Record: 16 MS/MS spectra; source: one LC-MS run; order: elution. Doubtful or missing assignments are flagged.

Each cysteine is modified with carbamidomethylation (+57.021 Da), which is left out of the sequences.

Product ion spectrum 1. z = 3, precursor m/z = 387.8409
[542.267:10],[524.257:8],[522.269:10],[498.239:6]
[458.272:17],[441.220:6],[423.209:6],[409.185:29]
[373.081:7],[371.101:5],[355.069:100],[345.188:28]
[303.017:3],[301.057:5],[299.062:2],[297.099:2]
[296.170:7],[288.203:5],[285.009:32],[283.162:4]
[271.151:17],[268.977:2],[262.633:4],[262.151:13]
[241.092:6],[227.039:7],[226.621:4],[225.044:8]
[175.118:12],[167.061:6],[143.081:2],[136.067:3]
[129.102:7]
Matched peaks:
  175.118 y1
  262.151 y2
  271.151 b2
  345.188 y3-CH4SO
  409.185 y3
  441.220 b4-H3PO4
  458.272 y4-CH4SO
  522.269 y4
  542.267 b5-H3PO4
Suggested sequence: RNS[Phospho]TTIM[Oxidation]SR [toss-up, 55%]; RNST[Phospho]TIM[Oxidation]SR [long shot, 25%]; RNSTT[Phospho]IM[Oxidation]SR [long shot, 15%]
Positional isomers that this scan does not fully resolve.

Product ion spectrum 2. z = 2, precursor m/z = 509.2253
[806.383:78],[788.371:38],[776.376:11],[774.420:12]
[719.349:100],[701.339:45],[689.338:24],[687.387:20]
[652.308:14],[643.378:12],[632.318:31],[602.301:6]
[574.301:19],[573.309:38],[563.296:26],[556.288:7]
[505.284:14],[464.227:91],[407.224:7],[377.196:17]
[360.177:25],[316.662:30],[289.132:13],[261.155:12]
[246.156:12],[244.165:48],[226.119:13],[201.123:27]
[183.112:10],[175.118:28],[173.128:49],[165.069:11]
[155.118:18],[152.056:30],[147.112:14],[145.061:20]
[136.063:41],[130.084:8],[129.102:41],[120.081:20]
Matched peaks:
  173.128 a2
  175.118 y1
  183.112 b2-H2O
  201.123 b2
  289.132 y2-NH3
  316.662 y6-H3PO4++
  377.196 y3
  464.227 y4
  563.296 y5
  632.318 y6-H3PO4
  719.349 y7-H3PO4
  806.383 y8-H3PO4
Suggested sequence: LSSS[Phospho]VSAMR [near certain, 98%]
PTMs: phosphorylation on S4
Explained intensity: 46%

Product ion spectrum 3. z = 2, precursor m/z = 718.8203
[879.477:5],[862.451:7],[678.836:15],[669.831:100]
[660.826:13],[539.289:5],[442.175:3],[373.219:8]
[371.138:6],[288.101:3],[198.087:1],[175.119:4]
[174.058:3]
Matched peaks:
  174.058 b1
  175.119 y1
  288.101 b2
  371.138 b3-H2O
  373.219 y3
  442.175 b4-H2O
  539.289 y5-H3PO4
  669.831 precursor-H3PO4++
  879.477 y8-H3PO4
Suggested sequence: [Acetyl]-MNTAPSRPS[Phospho]PTR [very likely, 90%]; [Acetyl]-MNTAPS[Phospho]RPSPTR [long shot, 5%]
Positional isomers that this scan does not fully resolve.
PTMs: acetylation on the N-terminus and phosphorylation on S9
Explained intensity: 79%

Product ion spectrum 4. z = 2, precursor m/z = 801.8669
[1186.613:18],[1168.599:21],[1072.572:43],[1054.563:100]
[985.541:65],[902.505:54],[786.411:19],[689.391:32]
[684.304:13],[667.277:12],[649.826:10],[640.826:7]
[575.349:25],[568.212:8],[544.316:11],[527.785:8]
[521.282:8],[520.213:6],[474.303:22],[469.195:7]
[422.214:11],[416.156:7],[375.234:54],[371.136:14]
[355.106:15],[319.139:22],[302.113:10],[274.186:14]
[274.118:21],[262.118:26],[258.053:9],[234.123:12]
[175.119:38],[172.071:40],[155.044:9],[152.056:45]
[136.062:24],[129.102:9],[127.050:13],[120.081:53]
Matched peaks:
  120.081 imm(F)
  155.044 b2-NH3
  172.071 b2
  175.119 y1
  234.123 int(NF-CO)
  262.118 int(NF)
  274.186 y2
  302.113 b3-NH3
  319.139 b3
  375.234 y3
  416.156 b4-NH3
  474.303 y4
  520.213 b5
  575.349 y5
  689.391 y6
  786.411 y7-NH3
  902.505 y8
  985.541 y9-H3PO4
  1072.572 y10-H3PO4
  1186.613 y11-H3PO4
Suggested sequence: GNFNST[Phospho]VNNTVTVR [near certain, 99%]
PTMs: phosphorylation on T6
Explained intensity: 61%

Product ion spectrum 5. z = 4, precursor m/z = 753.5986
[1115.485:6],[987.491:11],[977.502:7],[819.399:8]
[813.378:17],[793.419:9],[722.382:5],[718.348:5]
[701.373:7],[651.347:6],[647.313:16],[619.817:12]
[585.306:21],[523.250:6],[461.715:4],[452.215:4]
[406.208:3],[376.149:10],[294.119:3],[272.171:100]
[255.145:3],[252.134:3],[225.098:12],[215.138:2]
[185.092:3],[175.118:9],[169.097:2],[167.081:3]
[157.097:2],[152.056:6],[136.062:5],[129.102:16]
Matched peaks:
  157.097 int(PS-CO)
  167.081 int(PS-H2O)
  169.097 int(PA)
  175.118 y1
  185.092 int(PS)
  252.134 int(PGP)
  255.145 y2-NH3
  272.171 y2
  376.149 int(PYD)
  452.215 int(PGPAE)
  523.250 int(PGPAEA)
  647.313 y5
  718.348 y6
  722.382 b8
  793.419 b9
  819.399 y7
  977.502 b11
  987.491 y9
Suggested sequence: AAKPGPAEAPSPTASPSGDAS[Phospho]PPATAPYDPR [toss-up, 40%]; AAKPGPAEAPSPTAS[Phospho]PSGDASPPATAPYDPR [long shot, 35%]; AAKPGPAEAPSPTASPS[Phospho]GDASPPATAPYDPR [long shot, 5%]; something else [long shot, 20%]
Positional isomers that this scan does not fully resolve.

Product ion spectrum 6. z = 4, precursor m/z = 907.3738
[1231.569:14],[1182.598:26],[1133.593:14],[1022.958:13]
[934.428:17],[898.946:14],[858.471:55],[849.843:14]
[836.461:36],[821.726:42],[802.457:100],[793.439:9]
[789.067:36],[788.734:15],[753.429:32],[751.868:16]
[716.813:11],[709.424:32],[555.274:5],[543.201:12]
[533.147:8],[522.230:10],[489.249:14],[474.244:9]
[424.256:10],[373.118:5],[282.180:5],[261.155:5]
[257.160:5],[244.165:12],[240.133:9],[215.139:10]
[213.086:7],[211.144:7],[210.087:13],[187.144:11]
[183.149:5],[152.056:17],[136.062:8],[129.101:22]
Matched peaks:
  129.101 y1-H2O
  187.144 a2
  215.139 b2
  261.155 y2
  489.249 y4
  555.274 b5-H2O
  716.813 y13-H3PO4++
  836.461 b8-H2O
  849.843 y15++
Suggested sequence: TLETQPLAPDCCPSDQDPAPAHPS[Phospho]PHAS[Phospho]PMNK [toss-up, 50%]; TLET[Phospho]QPLAPDCCPSDQDPAPAHPSPHAS[Phospho]PMNK [long shot, 5%]; something else [toss-up, 45%]
Positional isomers that this scan does not fully resolve.

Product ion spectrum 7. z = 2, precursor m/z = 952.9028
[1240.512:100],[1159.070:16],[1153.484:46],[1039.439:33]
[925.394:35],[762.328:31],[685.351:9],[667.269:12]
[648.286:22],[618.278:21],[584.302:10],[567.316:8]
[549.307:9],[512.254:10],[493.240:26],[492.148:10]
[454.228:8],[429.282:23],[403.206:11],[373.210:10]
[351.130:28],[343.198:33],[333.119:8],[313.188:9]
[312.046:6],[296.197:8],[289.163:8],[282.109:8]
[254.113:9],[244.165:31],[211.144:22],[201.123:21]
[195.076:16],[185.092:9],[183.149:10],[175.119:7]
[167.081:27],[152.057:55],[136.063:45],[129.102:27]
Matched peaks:
  175.119 y1
  201.123 b2
  289.163 y2
  403.206 y3
  454.228 b5-H3PO4
  567.316 b6-H3PO4
  648.286 y5
  762.328 y6
  925.394 y7
  1039.439 y8
  1153.484 y9
  1240.512 y10
Suggested sequence: ISPS[Phospho]SLSNNYNNMNNR [toss-up, 45%]; ISPSS[Phospho]LSNNYNNMNNR [toss-up, 45%]; IS[Phospho]PSSLSNNYNNMNNR [long shot, 5%]
Positional isomers that this scan does not fully resolve.

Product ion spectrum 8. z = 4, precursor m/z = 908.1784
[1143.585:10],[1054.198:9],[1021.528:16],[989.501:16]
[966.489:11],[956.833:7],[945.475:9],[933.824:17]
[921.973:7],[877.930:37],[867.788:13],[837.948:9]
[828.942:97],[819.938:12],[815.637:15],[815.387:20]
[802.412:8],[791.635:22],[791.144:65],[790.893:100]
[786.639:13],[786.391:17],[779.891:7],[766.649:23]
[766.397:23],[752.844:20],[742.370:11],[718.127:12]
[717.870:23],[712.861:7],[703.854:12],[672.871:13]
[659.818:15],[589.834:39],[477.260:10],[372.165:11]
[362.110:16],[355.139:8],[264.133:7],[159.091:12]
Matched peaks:
  159.091 imm(W)
  355.139 b3-NH3
  362.110 int(PPS[Phospho])
  372.165 b3
  477.260 y8++
  589.834 y10++
  672.871 y12-H3PO4++
  712.861 y12-H2O++
  815.387 y29++++
  815.637 y29++++ iso1
  828.942 y15-H3PO4++
  877.930 y15++
  921.973 y17-H3PO4++
Suggested sequence: WGQPPS[Phospho]PTPVPRPPDADPNTPS[Phospho]PKPLEGRPER [toss-up, 40%]; WGQPPSPT[Phospho]PVPRPPDADPNTPS[Phospho]PKPLEGRPER [long shot, 20%]; something else [toss-up, 40%]
Positional isomers that this scan does not fully resolve.

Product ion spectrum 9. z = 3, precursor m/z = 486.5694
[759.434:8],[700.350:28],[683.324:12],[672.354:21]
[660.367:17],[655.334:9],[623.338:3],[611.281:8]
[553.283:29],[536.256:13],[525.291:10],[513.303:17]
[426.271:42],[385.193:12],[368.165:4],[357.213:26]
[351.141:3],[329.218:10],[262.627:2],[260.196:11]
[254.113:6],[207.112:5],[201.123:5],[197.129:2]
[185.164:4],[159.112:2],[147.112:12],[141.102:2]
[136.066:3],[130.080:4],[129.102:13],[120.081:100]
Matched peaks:
  120.081 imm(F)
  129.102 y1-H2O
  147.112 y1
  254.113 y4-NH3++
  260.196 y2
  262.627 y4++
  329.218 y3-H3PO4
  368.165 b3-NH3
  385.193 b3
  426.271 y4-H3PO4
  513.303 y5-H3PO4
  525.291 a5
  536.256 b5-NH3
  553.283 b5
  611.281 y5
  623.338 y11-H3PO4++
  660.367 y6-H3PO4
  672.354 a6
  683.324 b6-NH3
  700.350 b6
Suggested sequence: NNRPAFFSPS[Phospho]LK [near certain, 98%]
PTMs: phosphorylation on S10
Explained intensity: 84%

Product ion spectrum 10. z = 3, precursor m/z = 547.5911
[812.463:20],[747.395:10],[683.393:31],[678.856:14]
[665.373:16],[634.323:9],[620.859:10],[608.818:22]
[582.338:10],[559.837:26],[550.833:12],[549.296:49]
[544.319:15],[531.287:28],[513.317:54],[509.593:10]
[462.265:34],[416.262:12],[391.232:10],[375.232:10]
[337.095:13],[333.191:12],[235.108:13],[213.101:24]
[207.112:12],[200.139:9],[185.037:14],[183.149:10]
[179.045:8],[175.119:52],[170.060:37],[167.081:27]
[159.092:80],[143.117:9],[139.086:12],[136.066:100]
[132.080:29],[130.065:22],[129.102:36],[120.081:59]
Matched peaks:
  159.092 imm(W)
  175.119 y1
  416.262 y3
  513.317 y4
  559.837 y10-H3PO4++
  582.338 y5-H3PO4
  608.818 y10++
  634.323 b6-H3PO4
  678.856 y12-H3PO4++
  683.393 y6-H3PO4
Suggested sequence: WAS[Phospho]PPLKTS[Phospho]PQLR [very likely, 95%]
PTMs: phosphorylation on S3 and phosphorylation on S9
Explained intensity: 32%

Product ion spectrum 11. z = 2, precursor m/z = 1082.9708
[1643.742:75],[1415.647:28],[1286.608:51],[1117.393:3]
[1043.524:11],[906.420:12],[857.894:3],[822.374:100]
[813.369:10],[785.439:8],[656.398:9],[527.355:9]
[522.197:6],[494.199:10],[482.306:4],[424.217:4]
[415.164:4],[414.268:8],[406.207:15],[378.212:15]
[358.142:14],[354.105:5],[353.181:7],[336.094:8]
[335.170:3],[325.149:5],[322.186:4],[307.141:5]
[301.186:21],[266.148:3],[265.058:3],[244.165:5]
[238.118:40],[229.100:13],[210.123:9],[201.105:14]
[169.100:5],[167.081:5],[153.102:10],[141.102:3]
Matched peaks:
  201.105 int(PM-CO)
  229.100 int(PM)
  244.165 y2
  265.058 int(S[Phospho]P)
  266.148 int(PAP)
  301.186 y3
  336.094 b3-H2O
  353.181 b4-H3PO4
  354.105 b3
  358.142 int(PME)
  414.268 y4
  415.164 int(PMEG)
  424.217 b5-H3PO4
  494.199 a5
  522.197 b5
  527.355 y5
  656.398 y6
  785.439 y7
  813.369 y15-H2O++
  822.374 y15++
  857.894 y16++
  906.420 y17++
  1043.524 y9
  1286.608 y12
  1415.647 y13
  1643.742 y15
Suggested sequence: VSS[Phospho]PAPMEGGEEEEELLGPK [likely, 65%]; VS[Phospho]SPAPMEGGEEEEELLGPK [long shot, 35%]
Positional isomers that this scan does not fully resolve.

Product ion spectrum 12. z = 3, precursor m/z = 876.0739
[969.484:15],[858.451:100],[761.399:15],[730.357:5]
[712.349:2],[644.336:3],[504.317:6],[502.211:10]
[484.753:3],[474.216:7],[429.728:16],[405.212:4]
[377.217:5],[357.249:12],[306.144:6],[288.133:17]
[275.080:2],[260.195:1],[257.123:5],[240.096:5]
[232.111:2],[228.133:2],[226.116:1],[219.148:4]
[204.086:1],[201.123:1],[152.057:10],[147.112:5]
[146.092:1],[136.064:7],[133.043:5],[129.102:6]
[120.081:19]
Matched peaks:
  120.081 imm(F)
  129.102 y1-H2O
  133.043 imm(C(cam))
  147.112 y1
  201.123 int(VT)
  226.116 int(QP)
  228.133 int(VQ)
  257.123 int(QQ)
  260.195 y2
  275.080 int(NC)
  288.133 b3-H2O
  306.144 b3
  357.249 y3
  377.217 a4
  405.212 b4
  429.728 y7++
  502.211 int(PPCF)
  504.317 y4
  644.336 b7-H2O
  712.349 int(PPCFPL)
  761.399 y6
  858.451 y7
  969.484 y8-NH3
Suggested sequence: ASFVTGVNCETSCVQQPPCFPLK [very likely, 90%]
PTMs: only the fixed ones
Explained intensity: 85%

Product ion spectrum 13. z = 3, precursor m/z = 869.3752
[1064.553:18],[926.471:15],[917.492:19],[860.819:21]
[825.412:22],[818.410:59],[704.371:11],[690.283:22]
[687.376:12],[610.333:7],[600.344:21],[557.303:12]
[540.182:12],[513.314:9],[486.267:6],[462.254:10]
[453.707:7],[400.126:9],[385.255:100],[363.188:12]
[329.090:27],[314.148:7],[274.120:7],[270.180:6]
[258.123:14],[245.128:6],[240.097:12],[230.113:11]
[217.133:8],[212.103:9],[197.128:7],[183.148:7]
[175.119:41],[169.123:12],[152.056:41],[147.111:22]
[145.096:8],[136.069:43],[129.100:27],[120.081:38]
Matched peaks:
  120.081 imm(F)
  175.119 y1
  230.113 a2
  240.097 b2-H2O
  385.255 y3
  513.314 y4
  600.344 y5
  687.376 y6
  690.283 b6
Suggested sequence: EQFGNNPFSSLAGNSDS[Phospho]SSSQPLR [toss-up, 40%]; EQFGNNPFSSLAGNSDSS[Phospho]SSQPLR [long shot, 30%]; EQFGNNPFSSLAGNS[Phospho]DSSSSQPLR [long shot, 15%]; something else [long shot, 15%]
Positional isomers that this scan does not fully resolve.

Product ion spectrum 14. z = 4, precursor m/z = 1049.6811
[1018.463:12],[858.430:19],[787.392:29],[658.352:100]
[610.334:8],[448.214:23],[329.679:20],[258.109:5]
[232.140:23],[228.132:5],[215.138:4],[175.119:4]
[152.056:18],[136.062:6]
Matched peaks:
  175.119 y1
  228.132 b2
  232.140 y2
  258.109 int(QE)
  329.679 y6++
  448.214 y4
  658.352 y6
  787.392 y7
  858.430 y8
  1018.463 y9
Suggested sequence: NLS[Phospho]PSQEEAGLEDGVS[Phospho]GEISDTELEQTDSCAEPLSEGR [long shot, 10%]; NLS[Phospho]PSQEEAGLEDGVSGEIS[Phospho]DTELEQTDSCAEPLSEGR [long shot, 10%]; NLS[Phospho]PS[Phospho]QEEAGLEDGVSGEISDTELEQTDSCAEPLSEGR [long shot, 5%]; NLS[Phospho]PSQEEAGLEDGVSGEISDTELEQTDS[Phospho]CAEPLSEGR [long shot, 5%]; something else [likely, 70%]
Positional isomers that this scan does not fully resolve.

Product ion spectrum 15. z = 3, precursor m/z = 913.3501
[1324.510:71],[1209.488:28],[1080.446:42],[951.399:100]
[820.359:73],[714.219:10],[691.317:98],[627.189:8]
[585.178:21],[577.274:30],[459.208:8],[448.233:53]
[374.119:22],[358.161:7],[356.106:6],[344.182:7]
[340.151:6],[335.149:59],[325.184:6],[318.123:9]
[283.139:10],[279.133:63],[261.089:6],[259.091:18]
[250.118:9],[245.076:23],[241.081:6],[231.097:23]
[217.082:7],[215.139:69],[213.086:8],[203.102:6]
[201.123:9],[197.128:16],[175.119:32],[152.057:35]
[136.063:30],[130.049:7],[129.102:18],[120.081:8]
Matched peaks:
  175.119 y1
  217.082 int(DE-CO)
  231.097 int(EE-CO)
  241.081 int(EE-H2O)
  245.076 int(DE)
  259.091 int(EE)
  261.089 int(EM)
  318.123 y2-NH3
  335.149 y2
  340.151 int(ELD-H2O)
  356.106 int(DEE-H2O)
  358.161 int(ELD)
  374.119 int(DEE)
  448.233 y3
  577.274 y4
  691.317 y5
  820.359 y6
  951.399 y7
  1080.446 y8
  1209.488 y9
  1324.510 y10
Suggested sequence: SSSDDEEQLT[Phospho]ELDEEMENEICR [long shot, 25%]; SS[Phospho]SDDEEQLTELDEEMENEICR [long shot, 25%]; SSS[Phospho]DDEEQLTELDEEMENEICR [long shot, 20%]; S[Phospho]SSDDEEQLTELDEEMENEICR [long shot, 15%]
Positional isomers that this scan does not fully resolve.

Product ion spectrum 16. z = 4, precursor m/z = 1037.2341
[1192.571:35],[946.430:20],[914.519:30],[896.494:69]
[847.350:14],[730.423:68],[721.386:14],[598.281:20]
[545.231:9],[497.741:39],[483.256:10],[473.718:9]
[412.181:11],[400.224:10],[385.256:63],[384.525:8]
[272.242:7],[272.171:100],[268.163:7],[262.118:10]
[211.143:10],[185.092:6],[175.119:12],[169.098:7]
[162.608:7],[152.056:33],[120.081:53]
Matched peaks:
  120.081 imm(F)
  175.119 y1
  185.092 int(SP)
  211.143 int(PI)
  262.118 int(FN)
  268.163 int(PIG)
  272.171 y2
  385.256 y3
  400.224 y7-H3PO4++
  412.181 int(PDAQ)
  483.256 int(PIGSQ)
  497.741 y8++
  598.281 int(PIGSQD)
  730.423 y6
  847.350 b8
  896.494 y8-H3PO4
  946.430 b9
  1192.571 b11
Suggested sequence: SSFNPDAQVFVPIGSQDSSLSNSPSPSFGQSPS[Phospho]PTFIPR [toss-up, 55%]; something else [toss-up, 45%]

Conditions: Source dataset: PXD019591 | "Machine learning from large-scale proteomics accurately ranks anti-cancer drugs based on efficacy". Organism: Homo sapiens. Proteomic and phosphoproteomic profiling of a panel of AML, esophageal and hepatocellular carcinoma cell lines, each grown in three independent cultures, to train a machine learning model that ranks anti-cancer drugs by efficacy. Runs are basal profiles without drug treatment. The sample: material: cancer cell line. The digestion used trypsin. Instrument = Q Exactive Plus.